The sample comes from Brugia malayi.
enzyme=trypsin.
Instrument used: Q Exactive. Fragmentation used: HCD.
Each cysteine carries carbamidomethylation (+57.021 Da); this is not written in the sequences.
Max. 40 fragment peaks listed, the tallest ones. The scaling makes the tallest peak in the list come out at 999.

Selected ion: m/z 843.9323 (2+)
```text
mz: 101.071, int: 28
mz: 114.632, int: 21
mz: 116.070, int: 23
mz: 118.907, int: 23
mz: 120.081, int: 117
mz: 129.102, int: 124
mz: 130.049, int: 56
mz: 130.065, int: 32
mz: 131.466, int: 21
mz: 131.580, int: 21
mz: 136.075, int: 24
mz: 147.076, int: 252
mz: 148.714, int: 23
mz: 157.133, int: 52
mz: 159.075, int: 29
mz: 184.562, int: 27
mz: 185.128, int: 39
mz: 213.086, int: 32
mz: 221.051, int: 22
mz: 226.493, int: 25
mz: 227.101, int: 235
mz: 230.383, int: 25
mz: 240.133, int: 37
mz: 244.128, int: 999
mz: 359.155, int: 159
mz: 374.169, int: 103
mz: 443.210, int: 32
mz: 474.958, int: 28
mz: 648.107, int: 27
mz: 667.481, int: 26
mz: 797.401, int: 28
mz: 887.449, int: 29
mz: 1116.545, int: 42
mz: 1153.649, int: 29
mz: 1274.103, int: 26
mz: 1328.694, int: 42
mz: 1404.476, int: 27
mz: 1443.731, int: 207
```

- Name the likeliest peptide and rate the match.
  LAEEKPEFLGTIDPQ 99%

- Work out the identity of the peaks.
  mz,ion
244.128,y2
147.076,y1
227.101,y2-17
1443.731,b13
359.155,y3
120.081,imm F
374.169,PEF internal
130.049,y1-17
157.133,a2
1116.545,y10
1328.694,b12
185.128,b2
213.086,DP internal
443.210,b4
159.075,GT internal
101.071,imm Q
797.401,b7

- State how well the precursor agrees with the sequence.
  The theoretical value, m/z 843.9329, yields a relative error of -0.7 ppm.

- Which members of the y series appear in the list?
  y1, y2, y3 and y10.